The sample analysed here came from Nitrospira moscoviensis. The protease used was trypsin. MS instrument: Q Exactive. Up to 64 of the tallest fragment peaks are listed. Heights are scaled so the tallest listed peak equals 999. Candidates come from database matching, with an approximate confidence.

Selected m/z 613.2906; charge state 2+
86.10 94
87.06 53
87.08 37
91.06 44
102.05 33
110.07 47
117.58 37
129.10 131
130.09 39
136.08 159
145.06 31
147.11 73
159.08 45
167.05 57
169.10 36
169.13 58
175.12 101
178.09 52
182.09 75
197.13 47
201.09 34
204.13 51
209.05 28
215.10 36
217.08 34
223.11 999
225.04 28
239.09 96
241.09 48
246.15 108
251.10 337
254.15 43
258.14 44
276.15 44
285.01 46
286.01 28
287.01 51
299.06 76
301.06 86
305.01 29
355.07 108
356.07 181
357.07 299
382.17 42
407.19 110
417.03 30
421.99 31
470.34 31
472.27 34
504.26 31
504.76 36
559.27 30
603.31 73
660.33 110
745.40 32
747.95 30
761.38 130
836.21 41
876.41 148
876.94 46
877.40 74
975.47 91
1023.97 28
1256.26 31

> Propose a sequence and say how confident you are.
SYVDTGPVMEK [0.99]

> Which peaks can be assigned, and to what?
147.11 y1 | 276.15 y2 | 407.19 y3 | 603.31 y5 | 660.33 y6 | 761.38 y7 | 876.41 y8 | 251.10 b2 | 129.10 y1-H2O | 130.09 y1-NH3 | 258.14 y2-H2O | 223.11 a2 | 159.08 internal TG | 169.13 internal PV-CO | 197.13 internal PV | 215.10 internal VD | 217.08 internal DT | 254.15 internal GPV | 102.05 immonium E | 136.08 immonium Y

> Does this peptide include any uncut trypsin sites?
No missed sites.

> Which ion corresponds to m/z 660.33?
m/z 660.33 is identified as y6, representing the last 6 residues (GPVMEK), charge 1+.

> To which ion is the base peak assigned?
Ion: a2. m/z: 223.11. Corresponds to the first 2 residues (SY), charge 1+, minus CO.

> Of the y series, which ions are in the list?
y1, y2, y3, y5, y6, y7 and y8.